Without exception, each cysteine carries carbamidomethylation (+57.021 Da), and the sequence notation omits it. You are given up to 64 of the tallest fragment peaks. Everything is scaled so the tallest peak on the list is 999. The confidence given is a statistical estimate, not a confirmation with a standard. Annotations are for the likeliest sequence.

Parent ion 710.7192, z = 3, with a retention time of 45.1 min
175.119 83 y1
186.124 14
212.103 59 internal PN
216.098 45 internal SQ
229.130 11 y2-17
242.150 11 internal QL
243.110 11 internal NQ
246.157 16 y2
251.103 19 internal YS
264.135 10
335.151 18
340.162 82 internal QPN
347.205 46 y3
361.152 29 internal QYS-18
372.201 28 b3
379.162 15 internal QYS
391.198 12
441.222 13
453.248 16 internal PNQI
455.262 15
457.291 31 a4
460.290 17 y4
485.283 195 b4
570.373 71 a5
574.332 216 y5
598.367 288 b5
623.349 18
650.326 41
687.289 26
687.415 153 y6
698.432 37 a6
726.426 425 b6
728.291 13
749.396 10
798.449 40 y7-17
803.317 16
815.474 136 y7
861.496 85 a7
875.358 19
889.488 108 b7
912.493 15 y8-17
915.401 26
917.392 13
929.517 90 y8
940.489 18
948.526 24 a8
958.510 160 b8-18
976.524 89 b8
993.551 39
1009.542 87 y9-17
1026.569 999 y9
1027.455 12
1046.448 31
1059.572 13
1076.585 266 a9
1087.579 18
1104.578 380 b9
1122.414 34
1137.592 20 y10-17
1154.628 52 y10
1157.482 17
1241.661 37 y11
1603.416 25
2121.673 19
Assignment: RSQLIQYSQPNQINLTAR
How sure: secure, 99%
Other possibilities: none
PTMs: none; Elemental formula: C91H152N30O29; Theoretical neutral mass: 2129.1341 Da; Share of listed intensity explained: 90%; Bond coverage: 15 of 17; Order not shown by the fragments: R1-Q3

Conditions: Material from Schistosoma mansoni was analysed. Conditions of this sample: material: esophageal fragment; time: adult, 45 days after mouse infection. The digestion used trypsin.